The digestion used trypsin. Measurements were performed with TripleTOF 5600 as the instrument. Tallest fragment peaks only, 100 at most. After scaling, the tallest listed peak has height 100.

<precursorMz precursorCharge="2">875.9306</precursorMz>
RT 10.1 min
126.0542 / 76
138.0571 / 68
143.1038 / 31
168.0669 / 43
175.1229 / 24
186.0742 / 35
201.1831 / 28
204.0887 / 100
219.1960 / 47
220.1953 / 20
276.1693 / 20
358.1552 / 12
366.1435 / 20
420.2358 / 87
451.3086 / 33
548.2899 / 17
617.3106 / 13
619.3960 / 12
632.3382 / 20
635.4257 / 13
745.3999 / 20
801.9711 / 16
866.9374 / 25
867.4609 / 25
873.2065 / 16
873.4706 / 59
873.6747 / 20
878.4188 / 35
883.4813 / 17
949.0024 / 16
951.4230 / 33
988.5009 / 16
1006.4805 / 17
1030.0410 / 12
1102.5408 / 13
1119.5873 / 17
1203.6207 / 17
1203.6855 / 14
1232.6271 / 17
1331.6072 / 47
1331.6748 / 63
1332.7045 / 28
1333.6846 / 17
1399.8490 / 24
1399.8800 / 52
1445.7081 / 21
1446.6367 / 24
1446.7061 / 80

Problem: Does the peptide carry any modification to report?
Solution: Yes. Modification entry: an iTRAQ 8-plex tag on the N-terminus.

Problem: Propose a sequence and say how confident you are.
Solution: [+304.2054]-DGASQDQILNETR
Match probability: 99%

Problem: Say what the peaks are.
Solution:
276.17	y2
632.34	y5
873.47	y7
988.50	y8
1331.67	y12
420.24	b1
548.29	b3
878.42	b6
1006.48	b7
1232.63	b9
617.31	b4-H2O
1102.54	b8-NH3
866.94	p-H2O^2

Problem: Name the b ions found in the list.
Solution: b1, b3, b6, b7 and b9.

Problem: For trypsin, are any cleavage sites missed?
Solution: No site was missed.

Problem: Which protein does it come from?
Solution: Protein TPLATE (Ahy_B06g084846, A0A444YSY4), residues 551 to 563.